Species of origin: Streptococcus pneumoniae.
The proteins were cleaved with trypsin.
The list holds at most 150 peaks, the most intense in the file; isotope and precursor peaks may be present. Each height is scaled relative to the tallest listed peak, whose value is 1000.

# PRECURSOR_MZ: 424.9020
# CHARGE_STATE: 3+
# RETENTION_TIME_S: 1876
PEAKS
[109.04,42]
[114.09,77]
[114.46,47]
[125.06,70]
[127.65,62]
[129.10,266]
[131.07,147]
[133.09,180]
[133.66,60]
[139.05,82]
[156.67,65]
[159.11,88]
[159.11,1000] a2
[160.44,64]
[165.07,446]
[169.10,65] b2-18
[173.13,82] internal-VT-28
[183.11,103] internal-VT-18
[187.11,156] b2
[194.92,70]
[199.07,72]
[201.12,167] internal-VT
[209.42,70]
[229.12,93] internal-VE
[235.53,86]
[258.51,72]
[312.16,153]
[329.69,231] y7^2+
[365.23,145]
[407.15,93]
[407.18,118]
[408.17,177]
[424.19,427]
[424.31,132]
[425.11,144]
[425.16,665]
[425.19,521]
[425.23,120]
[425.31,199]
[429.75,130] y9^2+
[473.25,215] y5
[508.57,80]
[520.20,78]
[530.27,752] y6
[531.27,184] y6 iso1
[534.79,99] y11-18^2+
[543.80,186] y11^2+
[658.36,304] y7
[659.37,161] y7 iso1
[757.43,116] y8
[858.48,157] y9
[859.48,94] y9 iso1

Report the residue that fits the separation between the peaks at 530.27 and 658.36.
The separation is 128.09, consistent with lysine (K) at residue mass 128.09.

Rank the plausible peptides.
#1 SVEVTVKGPGSGR (99%)

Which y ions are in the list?
y5, y6, y7, y8, y9 and y11.

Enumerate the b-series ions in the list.
b2.